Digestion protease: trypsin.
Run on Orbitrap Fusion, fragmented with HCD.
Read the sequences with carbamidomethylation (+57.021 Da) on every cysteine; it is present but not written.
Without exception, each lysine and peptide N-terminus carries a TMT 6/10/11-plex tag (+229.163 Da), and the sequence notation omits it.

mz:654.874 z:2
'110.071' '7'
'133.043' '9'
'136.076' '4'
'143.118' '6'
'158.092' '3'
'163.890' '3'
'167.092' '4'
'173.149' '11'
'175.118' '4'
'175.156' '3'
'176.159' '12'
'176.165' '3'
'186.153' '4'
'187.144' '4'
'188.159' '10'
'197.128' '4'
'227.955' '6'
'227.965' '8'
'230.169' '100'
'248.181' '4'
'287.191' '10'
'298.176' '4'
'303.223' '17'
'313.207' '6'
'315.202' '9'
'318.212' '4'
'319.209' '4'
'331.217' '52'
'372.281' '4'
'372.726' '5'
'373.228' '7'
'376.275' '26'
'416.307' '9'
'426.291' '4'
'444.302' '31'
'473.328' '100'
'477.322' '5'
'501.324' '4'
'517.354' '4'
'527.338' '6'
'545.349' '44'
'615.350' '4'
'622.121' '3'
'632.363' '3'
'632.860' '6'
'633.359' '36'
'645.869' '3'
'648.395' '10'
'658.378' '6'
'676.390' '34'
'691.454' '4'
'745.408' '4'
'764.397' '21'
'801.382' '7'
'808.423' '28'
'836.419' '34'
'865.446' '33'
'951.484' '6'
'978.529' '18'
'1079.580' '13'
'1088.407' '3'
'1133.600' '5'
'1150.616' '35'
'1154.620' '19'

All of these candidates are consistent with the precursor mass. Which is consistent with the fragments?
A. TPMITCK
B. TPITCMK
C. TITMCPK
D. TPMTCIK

TITMCPK, choice C.

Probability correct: 99%
Ions assigned:
ion	m/z
y1	376.28
y2	473.33
y3	633.36
y4	764.40
y5	865.45
y6	978.53
b1	331.22
b2	444.30
b3	545.35
b4	676.39
b5	836.42
y3-H2O	615.35
b2-H2O	426.29
b3-H2O	527.34
b4-H2O	658.38
a1	303.22
a2	416.31
a3	517.35
a4	648.40
a5	808.42
precursor-H2O++	645.87
immonium C(cam)	133.04
whole tag	230.17